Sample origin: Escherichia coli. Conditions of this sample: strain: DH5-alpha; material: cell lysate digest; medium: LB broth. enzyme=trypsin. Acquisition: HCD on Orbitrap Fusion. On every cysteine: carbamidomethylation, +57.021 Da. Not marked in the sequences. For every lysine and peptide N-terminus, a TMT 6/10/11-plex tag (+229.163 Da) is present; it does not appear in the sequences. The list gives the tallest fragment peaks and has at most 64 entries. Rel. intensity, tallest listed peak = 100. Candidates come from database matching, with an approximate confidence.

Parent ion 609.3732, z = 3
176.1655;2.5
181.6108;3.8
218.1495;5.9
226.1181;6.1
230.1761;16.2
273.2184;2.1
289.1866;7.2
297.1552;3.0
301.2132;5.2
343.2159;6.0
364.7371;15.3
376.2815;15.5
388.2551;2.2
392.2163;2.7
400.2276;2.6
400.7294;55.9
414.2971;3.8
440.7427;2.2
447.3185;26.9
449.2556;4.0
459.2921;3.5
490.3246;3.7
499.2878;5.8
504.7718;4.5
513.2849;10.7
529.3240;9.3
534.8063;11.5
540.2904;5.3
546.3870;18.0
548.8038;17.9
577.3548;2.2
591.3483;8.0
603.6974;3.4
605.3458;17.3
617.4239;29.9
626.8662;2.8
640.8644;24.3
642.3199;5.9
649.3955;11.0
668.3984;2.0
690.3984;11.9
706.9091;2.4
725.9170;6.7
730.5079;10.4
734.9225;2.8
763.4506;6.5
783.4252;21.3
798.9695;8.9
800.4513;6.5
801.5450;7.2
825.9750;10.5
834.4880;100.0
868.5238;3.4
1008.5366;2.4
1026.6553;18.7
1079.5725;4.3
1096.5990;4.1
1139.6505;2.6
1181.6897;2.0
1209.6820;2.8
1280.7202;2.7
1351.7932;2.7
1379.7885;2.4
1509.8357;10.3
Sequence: AIDRDPQAIAVAK [confident]
Modifications: only the fixed ones
Calculated monoisotopic mass: 1825.0827 Da
Share of listed intensity explained: 63%
Bond coverage: 12 of 12
Species: Escherichia coli
Observed mass: 1825.098 Da
Peptide ends: one end was not made by the enzyme
Fragment matches:
226.1181 internal-PQ
297.1552 internal-PQA
301.2132 b1
343.2159 b4^2+
376.2815 y1
392.2163 b5-NH3^2+
400.7294 b5^2+
414.2971 b2
440.7427 b6-NH3^2+
447.3185 y2
449.2556 b6^2+
504.7718 b7-NH3^2+
513.2849 b7^2+
529.3240 b3
540.2904 b8-NH3^2+
546.3870 y3
548.8038 b8^2+
603.6974 precursor-NH3^3+
605.3458 b9^2+
617.4239 y4
640.8644 b10^2+
649.3955 y10^2+
668.3984 b4-NH3
690.3984 b11^2+
706.9091 y11^2+
725.9170 b12^2+
730.5079 y5
763.4506 y12^2+
783.4252 b5-NH3
800.4513 b5
801.5450 y6
1008.5366 b7-NH3
1026.6553 y8
1079.5725 b8-NH3
1096.5990 b8
1181.6897 a9
1209.6820 b9
1280.7202 b10
1351.7932 a11
1379.7885 b11